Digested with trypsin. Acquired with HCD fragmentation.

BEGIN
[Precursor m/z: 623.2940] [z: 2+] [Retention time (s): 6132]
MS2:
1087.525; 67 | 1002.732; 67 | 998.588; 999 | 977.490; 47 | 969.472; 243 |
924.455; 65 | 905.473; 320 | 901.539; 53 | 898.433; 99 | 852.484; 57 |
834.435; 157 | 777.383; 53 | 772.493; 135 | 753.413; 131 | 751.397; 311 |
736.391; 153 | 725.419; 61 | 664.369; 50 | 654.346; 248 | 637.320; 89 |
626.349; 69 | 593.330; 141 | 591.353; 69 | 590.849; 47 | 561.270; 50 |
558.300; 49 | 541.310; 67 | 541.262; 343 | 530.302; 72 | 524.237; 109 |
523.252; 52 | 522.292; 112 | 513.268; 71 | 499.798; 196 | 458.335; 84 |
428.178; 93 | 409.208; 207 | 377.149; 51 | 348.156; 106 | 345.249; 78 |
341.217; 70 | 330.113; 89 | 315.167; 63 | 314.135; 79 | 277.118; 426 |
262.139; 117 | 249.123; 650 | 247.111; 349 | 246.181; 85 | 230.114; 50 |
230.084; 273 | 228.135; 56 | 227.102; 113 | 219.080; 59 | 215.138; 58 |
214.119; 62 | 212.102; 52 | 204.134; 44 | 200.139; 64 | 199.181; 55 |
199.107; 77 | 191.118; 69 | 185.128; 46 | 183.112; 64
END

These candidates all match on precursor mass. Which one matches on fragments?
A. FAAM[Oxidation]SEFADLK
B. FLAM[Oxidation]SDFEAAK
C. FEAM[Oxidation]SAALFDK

Answer: C, FEAM[Oxidation]SAALFDK.

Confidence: 0.99
Labelled peaks:
262.139  y2
409.208  y3
522.292  y4
593.330  y5
664.369  y6
751.397  y7
898.433  y8
969.472  y9
277.118  b2
348.156  b3
834.435  y8-CH4SO
905.473  y9-CH4SO
249.123  a2
212.102  internal SAA-H2O
230.114  internal SAA
377.149  internal AM[Oxidation]SA